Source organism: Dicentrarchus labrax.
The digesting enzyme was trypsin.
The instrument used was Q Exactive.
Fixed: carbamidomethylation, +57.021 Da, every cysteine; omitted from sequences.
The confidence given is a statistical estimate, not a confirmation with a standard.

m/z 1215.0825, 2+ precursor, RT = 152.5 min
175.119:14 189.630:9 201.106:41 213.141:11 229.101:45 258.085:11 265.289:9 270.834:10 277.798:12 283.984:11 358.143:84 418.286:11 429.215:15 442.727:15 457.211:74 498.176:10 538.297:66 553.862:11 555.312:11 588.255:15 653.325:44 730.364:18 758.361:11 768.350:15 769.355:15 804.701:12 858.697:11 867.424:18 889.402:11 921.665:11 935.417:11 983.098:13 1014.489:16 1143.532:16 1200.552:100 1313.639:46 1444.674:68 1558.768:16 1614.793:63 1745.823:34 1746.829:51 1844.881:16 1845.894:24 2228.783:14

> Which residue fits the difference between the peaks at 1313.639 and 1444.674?
The gap comes to 131.035. The residue that fits is methionine (M), residue mass 131.040.

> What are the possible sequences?
AGVPMEVMGLMLGEFVDDYTVR
Confidence: 0.99

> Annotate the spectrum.
mz,ion
1200.552,y10
358.143,PME internal
457.211,VPME internal
1444.674,y12
538.297,y4
1614.793,y14
1746.829,y15 iso1
1313.639,y11
229.101,PM internal
653.325,y5
201.106,PM-CO internal
1745.823,y15
1845.894,y16 iso1
867.424,y7
1014.489,y8
1844.881,y16
1143.532,y9
768.350,y6
588.255,PMEVM internal
175.119,y1

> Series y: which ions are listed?
y1, y4, y5, y6, y7, y8, y9, y10, y11, y12, y14, y15 and y16.